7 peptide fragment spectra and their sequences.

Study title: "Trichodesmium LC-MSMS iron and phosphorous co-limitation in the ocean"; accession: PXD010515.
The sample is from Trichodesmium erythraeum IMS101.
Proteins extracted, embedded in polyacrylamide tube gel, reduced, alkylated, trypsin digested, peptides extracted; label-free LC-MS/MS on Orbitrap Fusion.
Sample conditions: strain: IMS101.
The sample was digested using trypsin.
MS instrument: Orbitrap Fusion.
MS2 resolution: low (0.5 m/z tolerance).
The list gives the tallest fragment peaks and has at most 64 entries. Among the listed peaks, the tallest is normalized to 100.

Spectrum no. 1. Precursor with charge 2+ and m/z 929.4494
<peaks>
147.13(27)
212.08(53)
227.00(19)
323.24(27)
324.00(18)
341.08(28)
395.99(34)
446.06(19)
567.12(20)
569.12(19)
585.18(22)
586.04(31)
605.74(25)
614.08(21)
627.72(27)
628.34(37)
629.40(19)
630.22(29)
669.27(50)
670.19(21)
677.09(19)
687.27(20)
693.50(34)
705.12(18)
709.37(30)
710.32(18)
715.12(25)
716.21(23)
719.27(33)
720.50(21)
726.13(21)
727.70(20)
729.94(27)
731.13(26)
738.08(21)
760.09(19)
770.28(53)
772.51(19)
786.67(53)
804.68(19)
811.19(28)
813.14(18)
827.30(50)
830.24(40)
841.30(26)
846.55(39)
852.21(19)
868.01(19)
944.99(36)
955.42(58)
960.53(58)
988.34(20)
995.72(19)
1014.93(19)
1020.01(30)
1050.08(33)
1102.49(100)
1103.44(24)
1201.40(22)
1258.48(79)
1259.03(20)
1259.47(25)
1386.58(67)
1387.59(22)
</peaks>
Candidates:
1. NPEMQGVFNATSPNPVR | 99%
Matched intensity: 30%
Taxon: Trichodesmium erythraeum
Measured neutral mass: 1856.884 Da
Fragment ions:
<peaks>
147.13(27) (?)
212.08(53) (b2)
227.00(19) (?)
323.24(27) (?)
324.00(18) (?)
341.08(28) (b3)
395.99(34) (?)
446.06(19) (?)
567.12(20) (?)
569.12(19) (?)
585.18(22) (?)
586.04(31) (?)
605.74(25) (?)
614.08(21) (?)
627.72(27) (?)
628.34(37) (?)
629.40(19) (?)
630.22(29) (?)
669.27(50) (y6)
670.19(21) (y6 isotope)
677.09(19) (?)
687.27(20) (?)
693.50(34) (?)
705.12(18) (?)
709.37(30) (?)
710.32(18) (?)
715.12(25) (?)
716.21(23) (?)
719.27(33) (?)
720.50(21) (?)
726.13(21) (?)
727.70(20) (?)
729.94(27) (?)
731.13(26) (?)
738.08(21) (?)
760.09(19) (?)
770.28(53) (y7)
772.51(19) (?)
786.67(53) (?)
804.68(19) (?)
811.19(28) (?)
813.14(18) (?)
827.30(50) (?)
830.24(40) (?)
841.30(26) (y8)
846.55(39) (?)
852.21(19) (?)
868.01(19) (?)
944.99(36) (?)
955.42(58) (y9)
960.53(58) (?)
988.34(20) (?)
995.72(19) (?)
1014.93(19) (?)
1020.01(30) (?)
1050.08(33) (?)
1102.49(100) (y10)
1103.44(24) (y10 isotope)
1201.40(22) (?)
1258.48(79) (y12)
1259.03(20) (?)
1259.47(25) (?)
1386.58(67) (y13)
1387.59(22) (y13 isotope)
</peaks>

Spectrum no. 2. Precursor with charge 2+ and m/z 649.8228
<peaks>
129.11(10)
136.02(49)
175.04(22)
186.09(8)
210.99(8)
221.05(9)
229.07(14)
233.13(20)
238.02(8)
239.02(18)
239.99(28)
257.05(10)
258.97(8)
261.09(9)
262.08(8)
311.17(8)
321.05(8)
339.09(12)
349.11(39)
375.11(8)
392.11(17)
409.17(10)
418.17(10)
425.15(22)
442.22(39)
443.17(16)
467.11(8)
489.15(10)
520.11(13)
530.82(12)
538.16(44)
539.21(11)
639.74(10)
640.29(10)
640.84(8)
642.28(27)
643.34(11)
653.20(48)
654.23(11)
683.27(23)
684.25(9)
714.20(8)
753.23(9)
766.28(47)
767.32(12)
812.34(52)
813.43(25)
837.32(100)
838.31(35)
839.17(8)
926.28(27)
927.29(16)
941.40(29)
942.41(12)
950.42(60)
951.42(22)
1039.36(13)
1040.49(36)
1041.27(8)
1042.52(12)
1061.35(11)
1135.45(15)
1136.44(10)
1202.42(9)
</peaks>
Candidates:
1. YGQLAIDEFSR | 99%
Matched intensity: 42%
Taxon: Trichodesmium erythraeum
Measured neutral mass: 1297.631 Da
Fragment ions:
<peaks>
129.11(10) (?)
136.02(49) (?)
175.04(22) (y1)
186.09(8) (?)
210.99(8) (?)
221.05(9) (b2)
229.07(14) (?)
233.13(20) (?)
238.02(8) (?)
239.02(18) (?)
239.99(28) (?)
257.05(10) (?)
258.97(8) (?)
261.09(9) (?)
262.08(8) (y2)
311.17(8) (?)
321.05(8) (a3)
339.09(12) (?)
349.11(39) (b3)
375.11(8) (?)
392.11(17) (y3-NH3)
409.17(10) (y3)
418.17(10) (?)
425.15(22) (?)
442.22(39) (?)
443.17(16) (?)
467.11(8) (?)
489.15(10) (?)
520.11(13) (?)
530.82(12) (?)
538.16(44) (y4)
539.21(11) (y4 isotope)
639.74(10) (?)
640.29(10) (?)
640.84(8) (?)
642.28(27) (?)
643.34(11) (?)
653.20(48) (y5)
654.23(11) (y5 isotope)
683.27(23) (?)
684.25(9) (?)
714.20(8) (?)
753.23(9) (?)
766.28(47) (y6)
767.32(12) (y6 isotope)
812.34(52) (?)
813.43(25) (?)
837.32(100) (y7)
838.31(35) (y7 isotope)
839.17(8) (?)
926.28(27) (?)
927.29(16) (?)
941.40(29) (?)
942.41(12) (?)
950.42(60) (y8)
951.42(22) (y8 isotope)
1039.36(13) (?)
1040.49(36) (?)
1041.27(8) (?)
1042.52(12) (?)
1061.35(11) (?)
1135.45(15) (y10)
1136.44(10) (y10 isotope)
1202.42(9) (?)
</peaks>

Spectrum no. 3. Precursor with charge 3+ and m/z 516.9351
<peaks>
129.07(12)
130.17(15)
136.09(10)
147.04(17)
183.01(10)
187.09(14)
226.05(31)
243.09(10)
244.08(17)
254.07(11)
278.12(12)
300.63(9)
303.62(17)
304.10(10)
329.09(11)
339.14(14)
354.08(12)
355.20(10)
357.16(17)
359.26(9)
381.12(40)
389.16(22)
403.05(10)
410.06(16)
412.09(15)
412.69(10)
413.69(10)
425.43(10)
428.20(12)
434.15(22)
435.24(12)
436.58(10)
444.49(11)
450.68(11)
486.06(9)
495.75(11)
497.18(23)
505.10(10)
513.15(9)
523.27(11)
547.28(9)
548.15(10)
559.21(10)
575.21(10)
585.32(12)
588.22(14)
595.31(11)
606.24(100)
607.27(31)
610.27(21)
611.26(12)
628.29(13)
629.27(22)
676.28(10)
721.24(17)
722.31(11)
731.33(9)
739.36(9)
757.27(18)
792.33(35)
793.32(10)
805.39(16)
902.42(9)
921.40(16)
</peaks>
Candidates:
1. DKIGTIEADPQYAK | 99%
Matched intensity: 47%
Taxon: Trichodesmium erythraeum
Measured neutral mass: 1547.783 Da
Fragment ions:
<peaks>
129.07(12) (y1-H2O)
130.17(15) (?)
136.09(10) (imm. Y)
147.04(17) (y1)
183.01(10) (?)
187.09(14) (?)
226.05(31) (b2-H2O)
243.09(10) (?)
244.08(17) (b2)
254.07(11) (?)
278.12(12) (?)
300.63(9) (?)
303.62(17) (y5²⁺)
304.10(10) (?)
329.09(11) (?)
339.14(14) (b3-H2O)
354.08(12) (?)
355.20(10) (?)
357.16(17) (b3)
359.26(9) (?)
381.12(40) (y3)
389.16(22) (?)
403.05(10) (?)
410.06(16) (?)
412.09(15) (?)
412.69(10) (?)
413.69(10) (?)
425.43(10) (?)
428.20(12) (?)
434.15(22) (?)
435.24(12) (?)
436.58(10) (?)
444.49(11) (?)
450.68(11) (?)
486.06(9) (?)
495.75(11) (?)
497.18(23) (b5-H2O)
505.10(10) (?)
513.15(9) (?)
523.27(11) (?)
547.28(9) (?)
548.15(10) (?)
559.21(10) (?)
575.21(10) (?)
585.32(12) (?)
588.22(14) (?)
595.31(11) (?)
606.24(100) (y5)
607.27(31) (y5 isotope)
610.27(21) (b6-H2O)
611.26(12) (?)
628.29(13) (b6)
629.27(22) (?)
676.28(10) (?)
721.24(17) (y6)
722.31(11) (?)
731.33(9) (?)
739.36(9) (b7-H2O)
757.27(18) (b7)
792.33(35) (y7)
793.32(10) (y7 isotope)
805.39(16) (?)
902.42(9) (?)
921.40(16) (y8)
</peaks>

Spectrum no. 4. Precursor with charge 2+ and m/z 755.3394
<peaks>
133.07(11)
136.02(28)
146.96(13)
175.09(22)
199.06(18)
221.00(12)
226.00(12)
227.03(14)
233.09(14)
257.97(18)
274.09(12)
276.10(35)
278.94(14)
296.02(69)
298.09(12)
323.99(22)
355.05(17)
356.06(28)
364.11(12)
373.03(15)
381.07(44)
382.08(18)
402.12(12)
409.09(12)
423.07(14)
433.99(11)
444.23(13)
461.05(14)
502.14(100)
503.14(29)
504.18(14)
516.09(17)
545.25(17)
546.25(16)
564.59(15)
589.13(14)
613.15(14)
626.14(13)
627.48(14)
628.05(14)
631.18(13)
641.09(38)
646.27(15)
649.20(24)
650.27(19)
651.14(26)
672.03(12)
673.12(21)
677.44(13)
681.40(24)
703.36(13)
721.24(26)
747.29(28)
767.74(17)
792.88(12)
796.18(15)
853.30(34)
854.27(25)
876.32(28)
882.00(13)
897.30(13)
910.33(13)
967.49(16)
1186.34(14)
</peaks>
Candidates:
1. C(cam)YGYIGFFPEEK | 99%
Matched intensity: 36%
Taxon: Trichodesmium erythraeum
Measured neutral mass: 1508.664 Da
Fragment ions:
<peaks>
133.07(11) (?)
136.02(28) (imm. Y)
146.96(13) (y1)
175.09(22) (?)
199.06(18) (?)
221.00(12) (?)
226.00(12) (?)
227.03(14) (?)
233.09(14) (?)
257.97(18) (?)
274.09(12) (?)
276.10(35) (y2)
278.94(14) (?)
296.02(69) (a2)
298.09(12) (?)
323.99(22) (b2)
355.05(17) (?)
356.06(28) (?)
364.11(12) (?)
373.03(15) (?)
381.07(44) (b3)
382.08(18) (?)
402.12(12) (?)
409.09(12) (?)
423.07(14) (?)
433.99(11) (?)
444.23(13) (?)
461.05(14) (?)
502.14(100) (y4)
503.14(29) (y4 isotope)
504.18(14) (?)
516.09(17) (a4)
545.25(17) (?)
546.25(16) (?)
564.59(15) (?)
589.13(14) (?)
613.15(14) (?)
626.14(13) (?)
627.48(14) (?)
628.05(14) (?)
631.18(13) (y5-H2O)
641.09(38) (?)
646.27(15) (?)
649.20(24) (y5)
650.27(19) (?)
651.14(26) (?)
672.03(12) (?)
673.12(21) (?)
677.44(13) (?)
681.40(24) (?)
703.36(13) (?)
721.24(26) (?)
747.29(28) (?)
767.74(17) (?)
792.88(12) (?)
796.18(15) (y6)
853.30(34) (y7)
854.27(25) (?)
876.32(28) (?)
882.00(13) (?)
897.30(13) (?)
910.33(13) (?)
967.49(16) (?)
1186.34(14) (y10)
</peaks>

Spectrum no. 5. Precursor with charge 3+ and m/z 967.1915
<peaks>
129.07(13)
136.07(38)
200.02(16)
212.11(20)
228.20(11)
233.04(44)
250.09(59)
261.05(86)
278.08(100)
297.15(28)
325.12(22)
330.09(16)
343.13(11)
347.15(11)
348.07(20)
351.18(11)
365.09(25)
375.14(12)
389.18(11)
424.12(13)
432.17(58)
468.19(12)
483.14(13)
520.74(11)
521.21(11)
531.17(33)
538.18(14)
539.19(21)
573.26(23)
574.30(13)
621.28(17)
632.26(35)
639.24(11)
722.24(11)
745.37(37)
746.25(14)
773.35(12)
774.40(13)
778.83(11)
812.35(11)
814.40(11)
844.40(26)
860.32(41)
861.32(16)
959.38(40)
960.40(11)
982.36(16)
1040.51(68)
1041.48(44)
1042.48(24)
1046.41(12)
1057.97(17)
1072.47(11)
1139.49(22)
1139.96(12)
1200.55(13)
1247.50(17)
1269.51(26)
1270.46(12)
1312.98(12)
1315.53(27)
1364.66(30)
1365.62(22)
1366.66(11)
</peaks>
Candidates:
1. TLQGVDSLYSIVQMPGGIPVATVAIGNAK | 90%
Matched intensity: 32%
Taxon: Trichodesmium erythraeum
Measured neutral mass: 2898.553 Da
Fragment ions:
<peaks>
129.07(13) (y1-H2O)
136.07(38) (imm. Y)
200.02(16) (y2-H2O)
212.11(20) (?)
228.20(11) (?)
233.04(44) (?)
250.09(59) (b5²⁺)
261.05(86) (?)
278.08(100) (?)
297.15(28) (?)
325.12(22) (b3-H2O)
330.09(16) (?)
343.13(11) (b3)
347.15(11) (?)
348.07(20) (?)
351.18(11) (?)
365.09(25) (?)
375.14(12) (?)
389.18(11) (y4)
424.12(13) (?)
432.17(58) (?)
468.19(12) (?)
483.14(13) (?)
520.74(11) (y11²⁺)
521.21(11) (?)
531.17(33) (?)
538.18(14) (?)
539.19(21) (?)
573.26(23) (y6)
574.30(13) (?)
621.28(17) (?)
632.26(35) (?)
639.24(11) (?)
722.24(11) (?)
745.37(37) (?)
746.25(14) (?)
773.35(12) (y8)
774.40(13) (?)
778.83(11) (?)
812.35(11) (y17²⁺)
814.40(11) (b8)
844.40(26) (y9)
860.32(41) (?)
861.32(16) (?)
959.38(40) (b9-H2O)
960.40(11) (?)
982.36(16) (?)
1040.51(68) (y11)
1041.48(44) (y11 isotope)
1042.48(24) (?)
1046.41(12) (b10-H2O)
1057.97(17) (?)
1072.47(11) (?)
1139.49(22) (?)
1139.96(12) (?)
1200.55(13) (?)
1247.50(17) (?)
1269.51(26) (?)
1270.46(12) (?)
1312.98(12) (?)
1315.53(27) (?)
1364.66(30) (y15)
1365.62(22) (y15 isotope)
1366.66(11) (?)
</peaks>

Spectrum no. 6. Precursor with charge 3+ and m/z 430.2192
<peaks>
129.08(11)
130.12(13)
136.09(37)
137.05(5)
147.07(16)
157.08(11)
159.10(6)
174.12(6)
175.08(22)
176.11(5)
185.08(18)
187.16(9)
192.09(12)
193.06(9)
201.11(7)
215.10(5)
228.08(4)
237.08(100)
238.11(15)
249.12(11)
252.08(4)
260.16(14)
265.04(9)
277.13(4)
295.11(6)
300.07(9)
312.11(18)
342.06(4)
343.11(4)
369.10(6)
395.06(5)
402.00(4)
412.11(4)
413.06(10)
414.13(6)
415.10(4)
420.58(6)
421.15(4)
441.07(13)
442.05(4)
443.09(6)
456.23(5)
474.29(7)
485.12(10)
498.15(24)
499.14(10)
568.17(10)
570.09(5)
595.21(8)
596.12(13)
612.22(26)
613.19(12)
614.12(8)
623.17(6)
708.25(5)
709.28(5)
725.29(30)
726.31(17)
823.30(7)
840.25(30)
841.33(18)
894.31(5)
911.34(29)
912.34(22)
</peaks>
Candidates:
1. TYIADLNWHR | 99%
Matched intensity: 56%
Measured neutral mass: 1287.636 Da
Fragment ions:
<peaks>
129.08(11) (?)
130.12(13) (?)
136.09(37) (imm. Y)
137.05(5) (?)
147.07(16) (?)
157.08(11) (y1-H2O or y2²⁺)
159.10(6) (imm. W)
174.12(6) (?)
175.08(22) (y1)
176.11(5) (?)
185.08(18) (?)
187.16(9) (?)
192.09(12) (?)
193.06(9) (?)
201.11(7) (?)
215.10(5) (?)
228.08(4) (?)
237.08(100) (a2)
238.11(15) (?)
249.12(11) (?)
252.08(4) (?)
260.16(14) (?)
265.04(9) (b2)
277.13(4) (?)
295.11(6) (y2-NH3)
300.07(9) (?)
312.11(18) (y2)
342.06(4) (?)
343.11(4) (?)
369.10(6) (?)
395.06(5) (?)
402.00(4) (?)
412.11(4) (?)
413.06(10) (?)
414.13(6) (?)
415.10(4) (?)
420.58(6) (y6²⁺)
421.15(4) (?)
441.07(13) (?)
442.05(4) (?)
443.09(6) (?)
456.23(5) (y7²⁺)
474.29(7) (?)
485.12(10) (?)
498.15(24) (y3)
499.14(10) (y3 isotope)
568.17(10) (?)
570.09(5) (?)
595.21(8) (y4-NH3)
596.12(13) (?)
612.22(26) (y4)
613.19(12) (y4 isotope)
614.12(8) (?)
623.17(6) (?)
708.25(5) (y5-NH3)
709.28(5) (?)
725.29(30) (y5)
726.31(17) (y5 isotope)
823.30(7) (y6-NH3)
840.25(30) (y6)
841.33(18) (y6 isotope)
894.31(5) (y7-NH3)
911.34(29) (y7)
912.34(22) (?)
</peaks>

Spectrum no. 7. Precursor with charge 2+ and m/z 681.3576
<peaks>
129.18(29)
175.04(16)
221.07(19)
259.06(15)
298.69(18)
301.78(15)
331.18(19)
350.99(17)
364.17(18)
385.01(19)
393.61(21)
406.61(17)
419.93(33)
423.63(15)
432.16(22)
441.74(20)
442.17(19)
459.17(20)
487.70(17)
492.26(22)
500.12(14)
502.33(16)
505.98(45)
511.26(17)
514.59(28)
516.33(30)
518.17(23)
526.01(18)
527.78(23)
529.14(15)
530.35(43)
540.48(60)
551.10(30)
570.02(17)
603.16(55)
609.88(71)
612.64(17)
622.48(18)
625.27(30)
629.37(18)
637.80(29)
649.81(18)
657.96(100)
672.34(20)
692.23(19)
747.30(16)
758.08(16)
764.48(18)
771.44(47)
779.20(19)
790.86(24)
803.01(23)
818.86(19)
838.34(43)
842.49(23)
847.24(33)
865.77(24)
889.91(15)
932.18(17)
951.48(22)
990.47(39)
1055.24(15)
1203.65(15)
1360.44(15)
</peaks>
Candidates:
1. VTDM(ox)QAAIGIAQK | 90%
Matched intensity: 11%
Taxon: Trichodesmium erythraeum
Measured neutral mass: 1360.701 Da
Fragment ions:
<peaks>
129.18(29) (y1-H2O)
175.04(16) (?)
221.07(19) (?)
259.06(15) (?)
298.69(18) (?)
301.78(15) (?)
331.18(19) (?)
350.99(17) (y7²⁺)
364.17(18) (?)
385.01(19) (?)
393.61(21) (?)
406.61(17) (?)
419.93(33) (?)
423.63(15) (?)
432.16(22) (?)
441.74(20) (?)
442.17(19) (?)
459.17(20) (y4)
487.70(17) (?)
492.26(22) (?)
500.12(14) (?)
502.33(16) (?)
505.98(45) (?)
511.26(17) (?)
514.59(28) (?)
516.33(30) (y5)
518.17(23) (?)
526.01(18) (?)
527.78(23) (?)
529.14(15) (?)
530.35(43) (?)
540.48(60) (?)
551.10(30) (?)
570.02(17) (?)
603.16(55) (?)
609.88(71) (?)
612.64(17) (?)
622.48(18) (?)
625.27(30) (?)
629.37(18) (y6)
637.80(29) (?)
649.81(18) (?)
657.96(100) (?)
672.34(20) (precursor-H2O²⁺)
692.23(19) (?)
747.30(16) (?)
758.08(16) (?)
764.48(18) (?)
771.44(47) (y8)
779.20(19) (?)
790.86(24) (?)
803.01(23) (?)
818.86(19) (?)
838.34(43) (?)
842.49(23) (?)
847.24(33) (?)
865.77(24) (?)
889.91(15) (?)
932.18(17) (?)
951.48(22) (?)
990.47(39) (?)
1055.24(15) (?)
1203.65(15) (?)
1360.44(15) (?)
</peaks>